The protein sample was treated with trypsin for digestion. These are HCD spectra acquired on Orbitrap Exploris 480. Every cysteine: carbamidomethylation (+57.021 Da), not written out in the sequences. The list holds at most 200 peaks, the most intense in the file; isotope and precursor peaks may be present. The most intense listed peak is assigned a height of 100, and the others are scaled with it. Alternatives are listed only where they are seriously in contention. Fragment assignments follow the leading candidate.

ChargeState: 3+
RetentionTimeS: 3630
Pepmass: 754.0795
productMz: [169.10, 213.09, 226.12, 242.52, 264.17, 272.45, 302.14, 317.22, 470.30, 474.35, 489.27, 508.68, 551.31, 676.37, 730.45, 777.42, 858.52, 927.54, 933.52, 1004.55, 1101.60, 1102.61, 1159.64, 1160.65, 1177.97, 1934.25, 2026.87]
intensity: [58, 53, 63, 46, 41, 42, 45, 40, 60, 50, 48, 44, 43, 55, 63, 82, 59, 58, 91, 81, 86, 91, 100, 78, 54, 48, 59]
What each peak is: 169.10 [internal PA] | 213.09 [internal DP] | 226.12 [internal PAG] | 302.14 [internal SVD] | 317.22 [y3] | 470.30 [b4] | 489.27 [internal LN(deam)LF] | 551.31 [y11++] | 676.37 [y6] | 730.45 [b6] | 777.42 [y7] | 858.52 [b8] | 927.54 [b9-H2O] | 933.52 [y9] | 1004.55 [y10] | 1101.60 [y11] | 1159.64 [b11]
Candidate peptides:
1) KLN(deam)LFIGASVDPAGVTMIDAVK - probable
PTMs: deamidation on N3
Calculated monoisotopic mass: 2259.2185 Da
Precursor error: -0.8 ppm
Cleavages seen: 9 of 21
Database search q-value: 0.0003
Measured neutral mass: 2259.217 Da
Residues the ladder does not order: K1-L4, F5-I6, G7-A8, S9-D11, G14-V15, M17-D19, A20-K22